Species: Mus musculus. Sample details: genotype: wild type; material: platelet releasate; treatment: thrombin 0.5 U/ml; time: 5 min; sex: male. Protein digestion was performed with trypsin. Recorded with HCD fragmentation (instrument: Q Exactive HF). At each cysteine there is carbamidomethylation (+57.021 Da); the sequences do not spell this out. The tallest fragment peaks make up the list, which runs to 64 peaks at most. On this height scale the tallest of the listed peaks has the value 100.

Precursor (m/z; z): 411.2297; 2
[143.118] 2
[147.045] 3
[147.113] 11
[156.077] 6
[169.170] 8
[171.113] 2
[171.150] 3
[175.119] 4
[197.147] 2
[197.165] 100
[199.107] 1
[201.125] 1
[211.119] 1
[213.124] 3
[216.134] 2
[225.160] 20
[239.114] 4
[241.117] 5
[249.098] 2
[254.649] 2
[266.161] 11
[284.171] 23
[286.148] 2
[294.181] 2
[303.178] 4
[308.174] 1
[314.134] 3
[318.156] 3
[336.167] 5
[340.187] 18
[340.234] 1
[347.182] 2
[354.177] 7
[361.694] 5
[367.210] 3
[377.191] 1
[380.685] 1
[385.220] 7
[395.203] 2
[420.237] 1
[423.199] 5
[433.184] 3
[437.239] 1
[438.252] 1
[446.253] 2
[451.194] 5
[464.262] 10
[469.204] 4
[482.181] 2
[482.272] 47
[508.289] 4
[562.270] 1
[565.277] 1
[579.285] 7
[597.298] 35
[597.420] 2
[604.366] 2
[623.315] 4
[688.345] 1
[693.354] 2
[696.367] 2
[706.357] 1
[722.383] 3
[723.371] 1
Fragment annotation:
147.11 y1 +K
284.17 y2 +H
385.22 y3 +T
482.27 y4 +P
597.30 y5 +D
696.37 y6 +V
225.16 b2 +[+26.0157]-VV
340.19 b3 +D
437.24 b4 +P
266.16 y2-H2O
367.21 y3-H2O
464.26 y4-H2O
579.29 y5-H2O
197.17 a2
171.11 internal PT-CO
199.11 internal PT
211.12 internal TH-CO
239.11 internal TH
314.13 internal DPT
318.16 internal PTH-H2O
336.17 internal PTH
451.19 internal DPTH
Likeliest peptide: [+26.0157]-VVDPTHK (leaning, 65%)
Measured neutral mass: 820.445 Da